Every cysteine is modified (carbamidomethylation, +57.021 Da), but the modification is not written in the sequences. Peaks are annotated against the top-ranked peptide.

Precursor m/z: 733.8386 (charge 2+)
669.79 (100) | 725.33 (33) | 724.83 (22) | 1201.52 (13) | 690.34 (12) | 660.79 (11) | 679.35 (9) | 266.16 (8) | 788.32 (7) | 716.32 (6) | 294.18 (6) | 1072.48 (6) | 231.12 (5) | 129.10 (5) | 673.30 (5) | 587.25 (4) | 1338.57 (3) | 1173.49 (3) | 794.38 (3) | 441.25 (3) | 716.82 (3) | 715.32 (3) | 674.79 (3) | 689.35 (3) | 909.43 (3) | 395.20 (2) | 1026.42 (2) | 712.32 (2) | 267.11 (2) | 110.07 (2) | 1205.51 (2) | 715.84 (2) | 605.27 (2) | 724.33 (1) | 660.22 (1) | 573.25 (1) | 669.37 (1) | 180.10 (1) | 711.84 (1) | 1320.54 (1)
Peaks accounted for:
294.18 → y2
441.25 → y3
679.35 → y5
794.38 → y6
1072.48 → y8
1201.52 → y9
1338.57 → y10
669.79 → y10²⁺
266.16 → b2
395.20 → b3
673.30 → b5
788.32 → b6
1026.42 → b8
1173.49 → b9
587.25 → b9²⁺
660.79 → b10²⁺
129.10 → y1-H2O
724.83 → precursor-H2O²⁺
725.33 → precursor-NH3²⁺
267.11 → int(HE)
110.07 → immonium H
Candidates:
* KHEYDDTHFFK: very high, 99%
PTMs: none | Explained intensity: 82% | Measured neutral mass: 1465.663 Da

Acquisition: Sample details: run type: standard. The spectra were recorded with HCD fragmentation. Sample: chemically synthesised peptides.